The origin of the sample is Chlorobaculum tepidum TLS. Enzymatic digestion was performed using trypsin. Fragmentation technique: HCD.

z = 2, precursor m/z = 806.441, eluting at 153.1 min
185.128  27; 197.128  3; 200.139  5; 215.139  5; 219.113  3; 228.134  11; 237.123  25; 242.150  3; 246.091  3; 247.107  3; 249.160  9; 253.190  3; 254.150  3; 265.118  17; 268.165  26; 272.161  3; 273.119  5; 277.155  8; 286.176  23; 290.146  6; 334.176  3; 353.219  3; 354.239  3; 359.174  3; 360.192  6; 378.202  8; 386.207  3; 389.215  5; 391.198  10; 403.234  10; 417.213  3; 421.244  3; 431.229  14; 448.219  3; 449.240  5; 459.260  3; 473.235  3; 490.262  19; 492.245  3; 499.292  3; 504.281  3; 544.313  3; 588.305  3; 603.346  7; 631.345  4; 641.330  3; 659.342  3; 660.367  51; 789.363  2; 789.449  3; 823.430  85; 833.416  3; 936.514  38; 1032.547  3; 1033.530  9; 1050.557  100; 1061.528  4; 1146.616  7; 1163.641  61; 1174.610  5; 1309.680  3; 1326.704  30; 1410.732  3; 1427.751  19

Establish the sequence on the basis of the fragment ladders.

The precursor m/z of 806.441 at charge 2+ translates to a neutral mass of 1610.867 Da.

Stepping through the y ions from the C-terminus, beginning from water plus a proton (19.018):
y2 290.146: +271.128 = maybe D + R; order not shown
y3 389.215: +99.069 = V
y4 490.262: +101.047 = T
y5 603.346: +113.084 = L/I
y6 660.367: +57.021 = G
y7 823.430: +163.063 = Y
y8 936.514: +113.084 = L/I
y9 1050.557: +114.043 = N
y10 1163.641: +113.084 = L/I
y11 1326.704: +163.063 = Y
y12 1427.751: +101.047 = T
Gap from the last y ion to MH+: 184.12 = maybe A + L/I; order not shown

Reading from the N-terminal end, the b series starts at a proton (1.007):
b2 185.128: +184.121 = maybe A + L/I; order not shown
b3 286.176: +101.048 = T
b4 449.240: +163.064 = Y
b(n) 789.449: +340.209 = a gap (residues unknown)

The steps fix {184.121}TYLNLYGLTV{271.128}, where a mass stands for residues that they leave open. L = Leu or Ile.

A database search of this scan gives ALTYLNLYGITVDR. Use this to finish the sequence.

184.121: AL, 184.121 by calculation
271.128: DR, 271.128 by calculation
Whole peptide: calculated 1610.867 Da, measured 1610.867.

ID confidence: 0.99
Fragment ions: 1050.557 -> y9, 823.430 -> y7, 1163.641 -> y10, 660.367 -> y6, 936.514 -> y8, 1326.704 -> y11, 185.128 -> b2, 268.165 -> b3-H2O, 237.123 -> int(TY-CO), 286.176 -> b3, 490.262 -> y4, 1427.751 -> y12, 265.118 -> int(TY), 431.229 -> b4-H2O, 228.134 -> int(LN), 391.198 -> int(YLN), 249.160 -> int(YL-CO), 1033.530 -> y9-NH3, 277.155 -> int(YL), 378.202 -> int(LTY), 603.346 -> y5, 1146.616 -> y10-NH3, 360.192 -> int(LTY-H2O), 290.146 -> y2, 200.139 -> int(LN-CO), 215.139 -> int(LT), 273.119 -> y2-NH3, 389.215 -> y3, 449.240 -> b4, 247.107 -> int(TY-H2O), 421.244 -> a4, 197.128 -> int(LT-H2O), 1032.547 -> y9-H2O, 1309.680 -> y11-NH3, 272.161 -> int(GIT), 334.176 -> int(LYG), 789.449 -> b7, 254.150 -> int(GIT-H2O), 473.235 -> y4-NH3, 544.313 -> b5-H2O, 504.281 -> int(YLNL), 659.342 -> b6-NH3, 448.219 -> int(NLYG), 1410.732 -> y12-NH3, 492.245 -> int(TYLN)